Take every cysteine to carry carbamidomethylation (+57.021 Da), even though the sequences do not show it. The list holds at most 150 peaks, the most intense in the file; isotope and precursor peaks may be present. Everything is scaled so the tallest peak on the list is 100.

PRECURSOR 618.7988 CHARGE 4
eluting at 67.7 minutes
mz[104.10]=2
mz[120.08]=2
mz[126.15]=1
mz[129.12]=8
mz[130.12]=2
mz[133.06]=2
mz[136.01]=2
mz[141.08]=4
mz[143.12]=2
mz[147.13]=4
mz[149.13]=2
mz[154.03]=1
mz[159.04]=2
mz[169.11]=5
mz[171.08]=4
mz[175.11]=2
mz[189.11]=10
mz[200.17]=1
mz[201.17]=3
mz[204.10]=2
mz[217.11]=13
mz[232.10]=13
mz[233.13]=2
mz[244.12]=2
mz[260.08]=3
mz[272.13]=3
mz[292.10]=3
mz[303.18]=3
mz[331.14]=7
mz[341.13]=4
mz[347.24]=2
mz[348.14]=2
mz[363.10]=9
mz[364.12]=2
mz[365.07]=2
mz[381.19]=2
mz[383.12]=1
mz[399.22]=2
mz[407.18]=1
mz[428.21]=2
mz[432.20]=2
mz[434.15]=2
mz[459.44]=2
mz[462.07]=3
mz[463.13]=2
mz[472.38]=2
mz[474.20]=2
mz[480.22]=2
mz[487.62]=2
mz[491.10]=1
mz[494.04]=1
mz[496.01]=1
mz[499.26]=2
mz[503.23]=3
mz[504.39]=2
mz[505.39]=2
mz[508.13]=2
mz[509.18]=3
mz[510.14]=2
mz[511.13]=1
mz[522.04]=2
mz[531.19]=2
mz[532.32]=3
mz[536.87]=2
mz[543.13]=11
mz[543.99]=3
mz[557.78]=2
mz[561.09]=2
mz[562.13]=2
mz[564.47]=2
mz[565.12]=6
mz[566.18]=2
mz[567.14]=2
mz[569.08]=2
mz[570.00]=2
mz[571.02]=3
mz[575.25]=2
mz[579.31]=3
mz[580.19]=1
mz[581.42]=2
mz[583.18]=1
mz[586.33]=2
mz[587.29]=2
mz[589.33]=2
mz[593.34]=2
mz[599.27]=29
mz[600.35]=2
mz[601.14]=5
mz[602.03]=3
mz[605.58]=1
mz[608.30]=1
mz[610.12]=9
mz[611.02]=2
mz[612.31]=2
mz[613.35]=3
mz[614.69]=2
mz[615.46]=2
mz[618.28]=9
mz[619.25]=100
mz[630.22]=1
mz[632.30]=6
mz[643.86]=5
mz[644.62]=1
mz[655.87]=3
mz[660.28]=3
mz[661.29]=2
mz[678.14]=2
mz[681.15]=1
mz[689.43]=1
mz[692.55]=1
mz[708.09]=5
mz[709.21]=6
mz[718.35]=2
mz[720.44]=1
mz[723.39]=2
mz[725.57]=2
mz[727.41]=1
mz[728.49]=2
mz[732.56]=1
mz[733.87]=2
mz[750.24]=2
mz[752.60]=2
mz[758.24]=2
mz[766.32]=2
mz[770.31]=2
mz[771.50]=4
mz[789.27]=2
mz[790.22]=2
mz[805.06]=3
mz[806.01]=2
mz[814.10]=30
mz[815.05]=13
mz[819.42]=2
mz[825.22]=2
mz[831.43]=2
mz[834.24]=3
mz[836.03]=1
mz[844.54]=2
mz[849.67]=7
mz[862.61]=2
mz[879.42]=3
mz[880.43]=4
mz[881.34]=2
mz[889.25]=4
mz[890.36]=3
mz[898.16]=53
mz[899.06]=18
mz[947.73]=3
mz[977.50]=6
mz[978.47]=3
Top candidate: SEMCAVPAPDKPALSEEEVERK - secure
Chemical formula: C103H170N28O38S2 | Backbone bonds with an ion: 11 of 21 | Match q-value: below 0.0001 | Protein match: Eukaryotic translation initiation factor 4 gamma 3 (Eif4g3, Q80XI3) | Neutral mass: 2471.166 Da | Stretches of unproven order: S1-E2, P9-D10, P12-E20
What each peak is:
Imm-M: 104.10
y1-H2O: 129.12
y1: 147.13
a2: 189.11
b2: 217.11
y2: 303.18
b4: 508.13
y14³⁺: 543.13
y16³⁺: 599.27
y17³⁺: 632.30
y11²⁺: 643.86
y12²⁺: 708.09
y19³⁺: 709.21
y6-H2O: 771.50
y14²⁺: 814.10
y15²⁺: 849.67
y16²⁺: 898.16

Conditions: The analysed material came from Mus musculus. Conditions of this sample: material: foetal testis; time: embryonic day 16.5; genotype: Spocd1 HA-tagged (Spocd1HA/+); treatment: benzonase; extract: anti-HA immunoprecipitation. The protein sample was treated with trypsin for digestion. Which instrument and fragmentation? Orbitrap Fusion Lumos and HCD. Fragment tolerance: 0.5 m/z.